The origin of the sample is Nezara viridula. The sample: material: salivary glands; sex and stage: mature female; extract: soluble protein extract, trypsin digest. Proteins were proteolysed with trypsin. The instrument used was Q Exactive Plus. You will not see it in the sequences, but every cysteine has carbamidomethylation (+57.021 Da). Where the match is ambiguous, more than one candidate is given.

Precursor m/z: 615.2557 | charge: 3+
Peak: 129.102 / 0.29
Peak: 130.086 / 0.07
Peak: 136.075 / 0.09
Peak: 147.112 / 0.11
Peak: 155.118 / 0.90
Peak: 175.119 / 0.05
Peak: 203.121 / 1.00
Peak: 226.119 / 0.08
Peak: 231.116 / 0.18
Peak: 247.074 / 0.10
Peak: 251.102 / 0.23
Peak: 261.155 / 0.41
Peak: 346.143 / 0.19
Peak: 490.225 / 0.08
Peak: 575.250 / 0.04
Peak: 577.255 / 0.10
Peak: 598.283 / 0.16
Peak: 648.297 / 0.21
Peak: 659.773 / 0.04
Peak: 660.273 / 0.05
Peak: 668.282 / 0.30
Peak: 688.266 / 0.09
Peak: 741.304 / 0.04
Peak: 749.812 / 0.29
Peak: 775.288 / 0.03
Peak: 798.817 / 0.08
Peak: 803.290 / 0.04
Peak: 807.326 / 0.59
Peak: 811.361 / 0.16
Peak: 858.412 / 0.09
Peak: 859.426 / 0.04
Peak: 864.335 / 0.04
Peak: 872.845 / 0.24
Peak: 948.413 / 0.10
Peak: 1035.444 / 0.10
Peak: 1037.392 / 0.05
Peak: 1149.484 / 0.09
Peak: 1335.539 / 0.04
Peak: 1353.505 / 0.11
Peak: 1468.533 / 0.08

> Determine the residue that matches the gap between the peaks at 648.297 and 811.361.
Between the peaks lies a gap of 163.064, matching tyrosine (Y), for which the residue mass is 163.063.

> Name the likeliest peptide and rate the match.
1) VMDYGENSHYASNDNK - confident, 99%

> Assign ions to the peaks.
[(203.121, "a2"), (807.326, "y14^2+"), (261.155, "y2"), (668.282, "y12^2+"), (129.102, "y1-H2O"), (749.812, "y13^2+"), (872.845, "y15^2+"), (648.297, "y6"), (346.143, "b3"), (231.116, "b2"), (811.361, "y7"), (147.112, "y1"), (948.413, "y8"), (247.074, "int. MD"), (577.255, "y5"), (1035.444, "y9"), (1149.484, "y10"), (136.075, "immonium Y"), (798.817, "y14-NH3^2+"), (490.225, "y4"), (130.086, "y1-NH3"), (660.273, "y12-NH3^2+ iso1"), (575.250, "y10^2+"), (864.335, "y15-NH3^2+"), (659.773, "y12-NH3^2+"), (741.304, "y13-NH3^2+")]